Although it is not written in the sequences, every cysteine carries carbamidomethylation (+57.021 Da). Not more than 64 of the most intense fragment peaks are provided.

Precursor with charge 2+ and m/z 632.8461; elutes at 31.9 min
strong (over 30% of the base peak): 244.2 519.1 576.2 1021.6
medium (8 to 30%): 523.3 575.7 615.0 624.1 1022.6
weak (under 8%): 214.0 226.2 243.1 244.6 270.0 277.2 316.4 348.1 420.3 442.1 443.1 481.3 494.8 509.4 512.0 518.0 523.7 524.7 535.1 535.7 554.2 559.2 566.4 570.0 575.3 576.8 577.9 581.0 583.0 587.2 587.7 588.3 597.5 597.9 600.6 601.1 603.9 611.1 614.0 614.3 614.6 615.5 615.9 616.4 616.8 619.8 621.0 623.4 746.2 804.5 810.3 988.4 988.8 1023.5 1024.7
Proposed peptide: IYAIDTKTDPK, probability 0.95
Mods: none | Calculated monoisotopic mass: 1263.6711 Da | Mass error: +5.2 ppm | Intensity explained: 46% | Bonds covered: 3 of 10
Identified fragments: 244.2 -> y(2), 804.5 -> y(7), 277.2 -> b(2), 1021.6 -> b(9), 226.2 -> y(2)-H2O, 576.2 -> b(5) or y(10)++, 624.1 -> parent-H2O++, 1022.6 -> b(9) M+1

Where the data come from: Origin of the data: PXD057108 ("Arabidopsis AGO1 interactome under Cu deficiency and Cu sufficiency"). Organism of origin: Arabidopsis thaliana. Sample conditions: strain: Col-0; material: seedlings; time: 12 days growth; extract: Strep-Tactin affinity purification of TST-AGO1 complexes. Digestion of the proteins employed trypsin. Fragmentation was carried out by CID, with Orbitrap Fusion as the instrument. Fragments were measured at unit resolution, so match them within 0.5 m/z.